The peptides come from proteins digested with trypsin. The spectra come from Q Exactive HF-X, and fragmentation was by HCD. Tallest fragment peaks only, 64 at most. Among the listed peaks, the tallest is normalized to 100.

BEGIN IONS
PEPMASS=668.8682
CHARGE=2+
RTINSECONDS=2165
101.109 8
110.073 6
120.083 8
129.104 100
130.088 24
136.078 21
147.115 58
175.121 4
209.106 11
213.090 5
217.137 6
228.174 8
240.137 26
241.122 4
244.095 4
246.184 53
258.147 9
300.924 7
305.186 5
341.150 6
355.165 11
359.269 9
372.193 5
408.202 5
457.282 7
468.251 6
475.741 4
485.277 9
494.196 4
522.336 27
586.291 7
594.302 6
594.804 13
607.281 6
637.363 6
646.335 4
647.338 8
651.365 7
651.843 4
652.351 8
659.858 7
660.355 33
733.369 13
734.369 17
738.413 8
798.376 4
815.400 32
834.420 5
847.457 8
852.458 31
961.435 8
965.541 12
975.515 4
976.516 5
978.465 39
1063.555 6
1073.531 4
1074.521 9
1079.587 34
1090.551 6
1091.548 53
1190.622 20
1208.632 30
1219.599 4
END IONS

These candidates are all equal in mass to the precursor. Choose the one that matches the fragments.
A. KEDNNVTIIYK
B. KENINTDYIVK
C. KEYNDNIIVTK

It is B, KENINTDYIVK.

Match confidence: firm
Peak identities: 101.109 -> a1 | 129.104 -> y1-H2O | 130.088 -> y1-NH3 | 136.078 -> Imm-Y | 147.115 -> y1 | 228.174 -> y2-H2O | 240.137 -> b2-H2O | 241.122 -> b2-NH3 | 244.095 -> EN internal | 246.184 -> y2 | 258.147 -> b2 | 355.165 -> b3-NH3 | 359.269 -> y3 | 372.193 -> b3 | 408.202 -> b7++ | 457.282 -> a4 | 468.251 -> b4-NH3 | 485.277 -> b4 | 494.196 -> NTDY internal | 522.336 -> y4 | 637.363 -> y5 | 659.858 -> parent-H2O++ | 660.355 -> parent-NH3++ | 738.413 -> y6 | 798.376 -> b7-NH3 | 815.400 -> b7 | 852.458 -> y7 | 961.435 -> b8-NH3 | 965.541 -> y8 | 978.465 -> b8 | 1063.555 -> a9 | 1073.531 -> b9-H2O | 1074.521 -> b9-NH3 | 1079.587 -> y9 | 1091.548 -> b9 | 1190.622 -> b10 | 1208.632 -> y10